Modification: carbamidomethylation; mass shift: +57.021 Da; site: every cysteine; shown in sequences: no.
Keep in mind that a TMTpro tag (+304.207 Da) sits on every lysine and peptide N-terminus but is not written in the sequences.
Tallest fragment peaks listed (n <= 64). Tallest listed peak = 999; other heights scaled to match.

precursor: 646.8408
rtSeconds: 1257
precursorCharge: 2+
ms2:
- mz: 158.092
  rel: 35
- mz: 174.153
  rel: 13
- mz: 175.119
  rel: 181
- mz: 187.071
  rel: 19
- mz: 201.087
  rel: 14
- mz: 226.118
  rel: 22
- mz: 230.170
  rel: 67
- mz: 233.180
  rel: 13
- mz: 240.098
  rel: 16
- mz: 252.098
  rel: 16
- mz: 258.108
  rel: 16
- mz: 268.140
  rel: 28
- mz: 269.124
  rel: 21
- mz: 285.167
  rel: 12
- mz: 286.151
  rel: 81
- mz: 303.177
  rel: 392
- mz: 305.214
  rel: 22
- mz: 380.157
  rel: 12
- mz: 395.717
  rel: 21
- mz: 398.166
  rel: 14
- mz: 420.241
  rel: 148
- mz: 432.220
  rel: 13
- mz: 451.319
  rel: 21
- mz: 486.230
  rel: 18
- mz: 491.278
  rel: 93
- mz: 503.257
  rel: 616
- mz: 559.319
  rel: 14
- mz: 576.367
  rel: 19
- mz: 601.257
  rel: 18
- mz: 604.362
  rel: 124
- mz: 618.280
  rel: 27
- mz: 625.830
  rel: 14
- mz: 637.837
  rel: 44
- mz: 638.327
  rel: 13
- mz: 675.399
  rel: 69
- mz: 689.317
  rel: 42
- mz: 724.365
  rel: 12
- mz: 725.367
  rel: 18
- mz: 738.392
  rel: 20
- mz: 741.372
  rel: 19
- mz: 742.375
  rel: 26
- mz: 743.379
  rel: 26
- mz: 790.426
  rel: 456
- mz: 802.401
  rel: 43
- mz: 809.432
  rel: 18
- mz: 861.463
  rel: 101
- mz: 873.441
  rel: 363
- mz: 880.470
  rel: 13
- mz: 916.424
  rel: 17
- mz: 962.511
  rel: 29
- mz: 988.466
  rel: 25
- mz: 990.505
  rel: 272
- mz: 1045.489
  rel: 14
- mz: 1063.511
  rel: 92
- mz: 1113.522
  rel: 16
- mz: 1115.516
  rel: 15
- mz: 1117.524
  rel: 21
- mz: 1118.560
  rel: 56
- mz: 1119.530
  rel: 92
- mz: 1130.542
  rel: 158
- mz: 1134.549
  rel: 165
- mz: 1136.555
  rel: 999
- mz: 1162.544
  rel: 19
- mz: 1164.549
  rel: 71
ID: DAIADAEQR
Probability: 99%
Formula: C47[13C]7H90N14[15N]2O20 | Error: -1.7 ppm | Intensity explained: 61% | Bonds covered: 8 of 8 | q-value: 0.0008 | From protein: Keratin, type II cytoskeletal 2 epidermal (KRT2, P35908) | Order not fixed by the main ion series: none
Matched peaks: {"y1-NH3": 158.092, "y1": 175.119, "int. AD": 187.071, "int. AE": 201.087, "int. EQ-H2O": 240.098, "int. EQ": 258.108, "y2-H2O": 285.167, "y2-NH3": 286.151, "y2": 303.177, "cleaved tag": 305.214, "b1": 420.241, "y3": 432.220, "y4-NH3": 486.230, "b2": 491.278, "y4": 503.257, "a3": 576.367, "y5-NH3": 601.257, "b3": 604.362, "y5": 618.280, "p-H2O^2": 637.837, "p-NH3^2": 638.327, "b4": 675.399, "y6": 689.317, "b5": 790.426, "y7": 802.401, "b6": 861.463, "y8": 873.441, "a7": 962.511, "b7": 990.505, "b8": 1118.560}

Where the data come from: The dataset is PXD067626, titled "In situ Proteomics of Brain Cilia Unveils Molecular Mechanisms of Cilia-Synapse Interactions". Taxon: Mus musculus. Experimental condition: extract: streptavidin-enriched biotinylated proteins; fraction: fraction 1. Enzyme used for proteolysis: trypsin. Fragmentation technique: HCD.